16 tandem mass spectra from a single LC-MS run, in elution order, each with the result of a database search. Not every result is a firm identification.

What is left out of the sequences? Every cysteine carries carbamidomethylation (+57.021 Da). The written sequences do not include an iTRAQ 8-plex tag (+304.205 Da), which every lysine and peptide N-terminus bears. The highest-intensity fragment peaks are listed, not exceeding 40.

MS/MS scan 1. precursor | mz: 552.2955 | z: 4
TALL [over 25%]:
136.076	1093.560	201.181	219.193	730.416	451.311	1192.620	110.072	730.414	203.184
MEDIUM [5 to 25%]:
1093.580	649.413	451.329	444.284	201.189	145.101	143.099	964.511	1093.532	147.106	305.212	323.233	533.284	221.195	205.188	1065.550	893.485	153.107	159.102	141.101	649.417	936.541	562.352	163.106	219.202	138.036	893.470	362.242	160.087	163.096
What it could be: {"RPGDYAEVYSDPTK": "secure, 99%"}
Bond coverage: 7 of 13 | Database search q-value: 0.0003
Ions assigned: 451.311 y1; 649.417 y3; 730.414 b4; 893.485 b5; 964.511 b6; 1093.560 b7; 1192.620 b8; 136.076 imm(Y); 305.212 whole tag

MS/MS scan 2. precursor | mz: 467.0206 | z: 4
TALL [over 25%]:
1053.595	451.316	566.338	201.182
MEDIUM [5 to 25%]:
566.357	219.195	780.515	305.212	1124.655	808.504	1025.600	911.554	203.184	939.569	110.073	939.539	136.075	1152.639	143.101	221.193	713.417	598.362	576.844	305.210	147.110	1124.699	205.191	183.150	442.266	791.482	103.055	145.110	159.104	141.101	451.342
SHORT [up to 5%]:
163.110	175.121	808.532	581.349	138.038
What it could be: {"HRPLMNVFDK": "secure, 99%"}
Bond coverage: 8 of 9 | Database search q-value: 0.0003
Ions assigned: 451.316 y1; 566.338 y2; 713.417 y3; 442.266 b1; 598.362 b2; 808.504 b4; 939.539 b5; 1053.595 b6; 1152.639 b7; 576.844 b7++; 581.349 b2-NH3; 791.482 b4-NH3; 1124.655 a7; 110.073 imm(H); 305.210 whole tag

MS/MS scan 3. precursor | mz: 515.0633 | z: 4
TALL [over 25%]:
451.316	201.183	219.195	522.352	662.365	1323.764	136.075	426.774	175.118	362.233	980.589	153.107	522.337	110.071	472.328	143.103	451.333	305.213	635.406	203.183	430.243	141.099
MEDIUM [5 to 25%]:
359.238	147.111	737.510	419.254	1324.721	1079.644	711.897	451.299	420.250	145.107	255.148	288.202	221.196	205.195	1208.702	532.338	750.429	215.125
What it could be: {"KDQVEDVIAK": "secure, 99%"}
Bond coverage: 9 of 9 | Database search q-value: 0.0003
Ions assigned: 451.316 y1; 522.352 y2; 737.510 b1; 426.774 b2++; 980.589 b3; 1079.644 b4; 1208.702 b5; 662.365 b6++; 711.897 b7++; 359.238 y4-NH3++; 305.213 whole tag

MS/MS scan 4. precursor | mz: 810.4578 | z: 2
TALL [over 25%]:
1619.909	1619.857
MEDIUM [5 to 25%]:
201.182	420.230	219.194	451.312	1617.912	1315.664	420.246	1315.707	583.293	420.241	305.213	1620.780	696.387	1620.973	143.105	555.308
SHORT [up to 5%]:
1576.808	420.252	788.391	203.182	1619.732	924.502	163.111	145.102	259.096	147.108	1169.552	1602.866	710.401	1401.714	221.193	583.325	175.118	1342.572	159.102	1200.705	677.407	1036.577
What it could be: {"DYIDPNFK": "probable, 90%"}
Bond coverage: 4 of 7 | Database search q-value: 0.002
Ions assigned: 451.312 y1; 924.502 y5; 420.241 b1; 583.293 b2; 696.387 b3; 1169.552 b7; 555.308 a2; 305.213 whole tag

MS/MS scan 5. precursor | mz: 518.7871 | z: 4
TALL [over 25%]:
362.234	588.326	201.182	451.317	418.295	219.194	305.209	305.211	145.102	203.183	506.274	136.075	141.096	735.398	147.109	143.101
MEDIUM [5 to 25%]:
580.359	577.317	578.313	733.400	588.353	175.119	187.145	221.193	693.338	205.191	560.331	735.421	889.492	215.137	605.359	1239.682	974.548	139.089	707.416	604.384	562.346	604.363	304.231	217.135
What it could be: {"GPEFATIVNSATEK": "probable, 90%"}
Bond coverage: 5 of 13 | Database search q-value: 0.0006
Ions assigned: 451.317 y1; 580.359 y2; 362.234 b1; 588.326 b3; 735.398 b4; 562.346 y2-H2O; 735.421 y4-NH3; 560.331 a3; 305.211 whole tag

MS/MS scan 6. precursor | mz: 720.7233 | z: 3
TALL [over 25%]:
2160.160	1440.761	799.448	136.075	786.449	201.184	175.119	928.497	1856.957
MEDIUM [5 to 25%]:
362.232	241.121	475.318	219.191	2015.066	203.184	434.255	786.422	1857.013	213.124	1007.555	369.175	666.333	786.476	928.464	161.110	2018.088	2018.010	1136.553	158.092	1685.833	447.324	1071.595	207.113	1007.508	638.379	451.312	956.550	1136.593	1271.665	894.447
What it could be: {"GIYAYGFERPSAIQQR": "probable, 90%"}
Bond coverage: 4 of 15 | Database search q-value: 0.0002
Ions assigned: 175.119 y1; 1685.833 y14; 362.232 b1; 475.318 b2; 638.379 b3; 158.092 y1-NH3; 1440.761 b10-H2O; 447.324 a2; 136.075 imm(Y)

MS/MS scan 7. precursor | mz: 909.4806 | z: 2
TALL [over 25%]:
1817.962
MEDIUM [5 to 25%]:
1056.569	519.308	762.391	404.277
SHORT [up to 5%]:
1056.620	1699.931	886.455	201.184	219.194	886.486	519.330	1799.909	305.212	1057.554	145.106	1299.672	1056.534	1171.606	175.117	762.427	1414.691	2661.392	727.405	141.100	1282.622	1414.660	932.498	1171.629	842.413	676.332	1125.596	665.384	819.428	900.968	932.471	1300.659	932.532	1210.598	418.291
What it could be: {"LTNLDDDGNPLGNR": "uncertain, 60%"}
Ions assigned: 175.117 y1; 842.413 y8; 418.291 b1; 900.968 parent-NH3++; 305.212 whole tag

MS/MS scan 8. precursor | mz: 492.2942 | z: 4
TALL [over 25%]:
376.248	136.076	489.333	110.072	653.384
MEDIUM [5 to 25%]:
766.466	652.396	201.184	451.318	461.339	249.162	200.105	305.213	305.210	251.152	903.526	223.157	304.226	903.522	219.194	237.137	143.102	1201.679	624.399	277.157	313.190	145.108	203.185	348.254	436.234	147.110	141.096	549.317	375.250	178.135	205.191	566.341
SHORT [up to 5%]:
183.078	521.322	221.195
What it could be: {"ALYLAQVHLSDK": "secure, 99%"}
Bond coverage: 9 of 11 | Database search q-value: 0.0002
Ions assigned: 451.318 y1; 566.341 y2; 653.384 y3; 766.466 y4; 903.522 y5; 1201.679 y8; 376.248 b1; 489.333 b2; 652.396 b3; 549.317 y2-NH3; 348.254 a1; 461.339 a2; 624.399 a3; 200.105 int AQ; 223.157 int HL-CO; 237.137 int VH; 251.152 int HL; 277.157 int LY; 110.072 imm(H); 136.076 imm(Y); 305.213 whole tag

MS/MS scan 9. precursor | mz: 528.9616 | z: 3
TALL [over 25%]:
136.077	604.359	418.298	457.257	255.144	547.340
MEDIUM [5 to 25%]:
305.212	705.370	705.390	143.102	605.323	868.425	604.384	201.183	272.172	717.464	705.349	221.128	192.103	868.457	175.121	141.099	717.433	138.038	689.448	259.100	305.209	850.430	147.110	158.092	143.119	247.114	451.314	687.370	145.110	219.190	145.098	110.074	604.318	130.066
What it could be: {"LEGIYTFGQPR": "secure, 99%"}
Bond coverage: 9 of 10 | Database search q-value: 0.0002
Ions assigned: 175.121 y1; 272.172 y2; 457.257 y4; 604.318 y5; 705.370 y6; 868.425 y7; 418.298 b1; 547.340 b2; 604.359 b3; 717.433 b4; 158.092 y1-NH3; 255.144 y2-NH3; 192.103 y3-NH3++; 687.370 y6-H2O; 850.430 y7-H2O; 689.448 a4; 136.077 imm(Y); 305.212 whole tag

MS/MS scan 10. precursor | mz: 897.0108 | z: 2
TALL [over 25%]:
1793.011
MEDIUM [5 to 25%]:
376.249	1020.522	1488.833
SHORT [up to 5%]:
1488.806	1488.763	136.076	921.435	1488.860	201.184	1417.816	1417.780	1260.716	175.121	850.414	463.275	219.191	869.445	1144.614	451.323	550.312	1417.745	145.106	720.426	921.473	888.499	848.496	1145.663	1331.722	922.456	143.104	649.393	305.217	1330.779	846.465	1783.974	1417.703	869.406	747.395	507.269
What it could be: {"ASSVAQVVTTLQER": "probable, 90%"}
Bond coverage: 8 of 13 | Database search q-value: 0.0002
Ions assigned: 175.121 y1; 747.395 y6; 846.465 y7; 1144.614 y10; 1417.780 y13; 376.249 b1; 463.275 b2; 550.312 b3; 649.393 b4; 720.426 b5; 888.499 parent-NH3++; 1793.011 parent

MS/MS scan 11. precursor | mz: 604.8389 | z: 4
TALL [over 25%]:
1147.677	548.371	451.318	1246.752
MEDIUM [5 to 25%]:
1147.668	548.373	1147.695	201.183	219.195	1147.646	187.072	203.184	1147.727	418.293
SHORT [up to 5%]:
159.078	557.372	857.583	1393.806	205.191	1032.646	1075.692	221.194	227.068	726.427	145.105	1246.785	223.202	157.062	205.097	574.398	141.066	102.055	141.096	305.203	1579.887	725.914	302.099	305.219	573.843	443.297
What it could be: {"LRPTLFDVFGEDSSPK": "secure, 99%"}
Bond coverage: 11 of 15 | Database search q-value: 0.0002
Ions assigned: 451.318 y1; 548.371 y2; 418.293 b1; 574.398 b2; 443.297 b5++; 1032.646 b6; 1147.677 b7; 1246.752 b8; 1393.806 b9; 725.914 b10++; 1579.887 b11; 557.372 b2-NH3; 159.078 int GE-CO; 187.072 int GE; 205.097 int FG; 302.099 int GED; 102.055 imm(E)

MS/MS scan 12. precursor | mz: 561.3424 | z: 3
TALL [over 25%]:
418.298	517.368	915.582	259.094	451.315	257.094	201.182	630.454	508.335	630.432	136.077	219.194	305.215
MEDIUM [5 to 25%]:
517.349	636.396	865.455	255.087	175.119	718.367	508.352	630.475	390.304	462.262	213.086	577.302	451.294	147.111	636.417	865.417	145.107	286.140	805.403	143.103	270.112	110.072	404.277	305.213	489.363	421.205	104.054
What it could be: {"LVLLGDMGAGK": "probable, 90%", "IVLLGDMGAGK": "outside chance, 10%"}
These differ only by I and L, which have the same mass.
Bond coverage: 7 of 10 | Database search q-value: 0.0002
Ions assigned under the best match: 451.315 y1; 508.335 y2; 636.396 y4; 418.298 b1; 517.368 b2; 630.454 b3; 915.582 b6; 865.455 y6-NH3; 390.304 a1; 489.363 a2; 286.140 int LGD; 104.054 imm(M); 305.213 whole tag

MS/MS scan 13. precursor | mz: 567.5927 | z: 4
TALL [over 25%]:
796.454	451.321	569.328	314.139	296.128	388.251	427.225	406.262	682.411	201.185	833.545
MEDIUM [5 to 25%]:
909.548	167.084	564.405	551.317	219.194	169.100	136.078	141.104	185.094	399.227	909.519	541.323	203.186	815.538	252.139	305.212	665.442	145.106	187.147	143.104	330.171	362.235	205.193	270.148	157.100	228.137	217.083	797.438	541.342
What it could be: {"TYLNLPSEIVPATLK": "secure, 99%"}
Bond coverage: 8 of 14 | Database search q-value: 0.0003
Ions assigned: 451.321 y1; 564.405 y2; 833.545 y5; 406.262 b1; 569.328 b2; 682.411 b3; 796.454 b4; 909.548 b5; 815.538 y5-H2O; 551.317 b2-H2O; 141.104 int PA-CO; 157.100 int PS-CO; 167.084 int PS-H2O; 169.100 int PA; 185.094 int PS; 217.083 int SE; 228.137 int LN; 270.148 int PAT; 136.078 imm(Y); 305.212 whole tag

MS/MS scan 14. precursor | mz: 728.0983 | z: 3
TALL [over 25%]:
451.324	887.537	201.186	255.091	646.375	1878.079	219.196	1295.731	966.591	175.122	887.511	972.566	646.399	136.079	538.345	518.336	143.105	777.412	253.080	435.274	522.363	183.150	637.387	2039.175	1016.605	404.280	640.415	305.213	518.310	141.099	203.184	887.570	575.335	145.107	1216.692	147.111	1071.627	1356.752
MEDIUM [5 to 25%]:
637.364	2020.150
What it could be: {"NKDSLEPLLEFLR": "probable, 90%"}
Bond coverage: 4 of 12 | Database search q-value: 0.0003
Ions assigned: 175.122 y1; 435.274 y3; 887.537 y7; 1216.692 y10; 966.591 b3; 1295.731 b6; 518.310 b4-H2O++; 575.335 b5-NH3++; 1878.079 b11-NH3; 305.213 whole tag

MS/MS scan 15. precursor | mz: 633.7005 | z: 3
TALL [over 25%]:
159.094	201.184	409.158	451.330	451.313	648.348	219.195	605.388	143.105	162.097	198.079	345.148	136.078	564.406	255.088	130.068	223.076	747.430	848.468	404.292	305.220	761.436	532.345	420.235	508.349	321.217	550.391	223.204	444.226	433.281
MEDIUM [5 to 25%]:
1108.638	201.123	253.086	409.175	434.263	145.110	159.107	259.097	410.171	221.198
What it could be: {"DLDISLFWPGK": "secure, 99%"}
Bond coverage: 8 of 10 | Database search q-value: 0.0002
Ions assigned: 451.313 y1; 508.349 y2; 605.388 y3; 420.235 b1; 648.348 b3; 761.436 b4; 848.468 b5; 1108.638 b7; 159.094 imm(W)

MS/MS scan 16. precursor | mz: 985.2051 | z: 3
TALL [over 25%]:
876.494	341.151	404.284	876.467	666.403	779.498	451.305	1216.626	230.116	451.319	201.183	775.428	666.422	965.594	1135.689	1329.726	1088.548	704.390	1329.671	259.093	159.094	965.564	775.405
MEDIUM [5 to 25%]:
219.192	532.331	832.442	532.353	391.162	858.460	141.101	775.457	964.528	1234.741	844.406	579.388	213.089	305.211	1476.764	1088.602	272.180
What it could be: {"VQGDATPDQLFQDVGLWLSQK": "secure, 99%"}
Bond coverage: 16 of 20 | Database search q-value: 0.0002
Ions assigned: 451.319 y1; 579.388 y2; 666.403 y3; 779.498 y4; 965.564 y5; 1135.689 y7; 1234.741 y8; 404.284 b1; 532.331 b2; 704.390 b4; 775.428 b5; 876.467 b6; 1088.548 b8; 1216.626 b9; 1329.671 b10; 1476.764 b11; 858.460 b6-H2O; 213.089 int PD; 391.162 int FQD; 159.094 imm(W); 305.211 whole tag

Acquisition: Species sampled: Arachis hypogaea. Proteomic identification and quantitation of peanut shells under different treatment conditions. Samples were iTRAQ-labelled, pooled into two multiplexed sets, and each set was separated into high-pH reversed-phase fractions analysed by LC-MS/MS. The sample: run type: fraction series; material: shell; extract: high-pH reversed-phase peptide fraction; itraq channels: mixed treatment conditions. The digestion used trypsin. The measurements were made on TripleTOF 5600.